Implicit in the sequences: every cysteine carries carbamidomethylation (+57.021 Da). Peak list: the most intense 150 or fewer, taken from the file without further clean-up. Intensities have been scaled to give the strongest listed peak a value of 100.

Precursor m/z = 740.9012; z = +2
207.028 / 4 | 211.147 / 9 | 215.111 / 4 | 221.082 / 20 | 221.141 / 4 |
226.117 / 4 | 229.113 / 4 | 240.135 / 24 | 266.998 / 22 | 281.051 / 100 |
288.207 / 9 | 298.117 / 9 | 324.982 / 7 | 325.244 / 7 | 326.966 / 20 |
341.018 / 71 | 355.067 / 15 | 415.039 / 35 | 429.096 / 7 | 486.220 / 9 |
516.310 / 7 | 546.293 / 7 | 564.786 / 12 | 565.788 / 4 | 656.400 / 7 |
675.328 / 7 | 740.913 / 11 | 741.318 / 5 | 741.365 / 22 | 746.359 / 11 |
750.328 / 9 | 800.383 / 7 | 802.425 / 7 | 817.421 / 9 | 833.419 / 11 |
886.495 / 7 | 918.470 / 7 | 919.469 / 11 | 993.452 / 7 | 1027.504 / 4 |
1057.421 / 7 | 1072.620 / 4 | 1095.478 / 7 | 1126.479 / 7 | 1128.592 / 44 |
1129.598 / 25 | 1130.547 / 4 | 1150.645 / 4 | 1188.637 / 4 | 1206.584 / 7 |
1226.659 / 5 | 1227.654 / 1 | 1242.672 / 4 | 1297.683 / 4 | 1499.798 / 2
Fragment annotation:
  240.135 b3
  288.207 y2
  546.293 y4
  675.328 y5
  740.913 parent^2+
  746.359 y6
  800.383 y7-NH3
  817.421 y7
  918.470 y8
  1128.592 y10
  1129.598 y10 isotope
Top candidate: AAPLPLTAAEEELR
Reliability: 0.99
Modifications: none; Elemental formula: C65H109N17O22; Calculated monoisotopic mass: 1479.7933 Da; Precursor mass error: -3.7 ppm; Share of listed intensity explained: 23%; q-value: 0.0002; Measured neutral mass: 1479.788 Da; Order taken from the database: A1-P3, P5-L6, L13-R14

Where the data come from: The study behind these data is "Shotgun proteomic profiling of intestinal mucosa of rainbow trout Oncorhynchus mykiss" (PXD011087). In terms of species, the sample is from Oncorhynchus mykiss. The sample: material: posterior intestinal mucosa; treatment: mock exposure (sterile tryptic soya broth); time: 3 days post exposure; extract: FASP tryptic digest. Protease used: trypsin. MS used: TripleTOF 5600.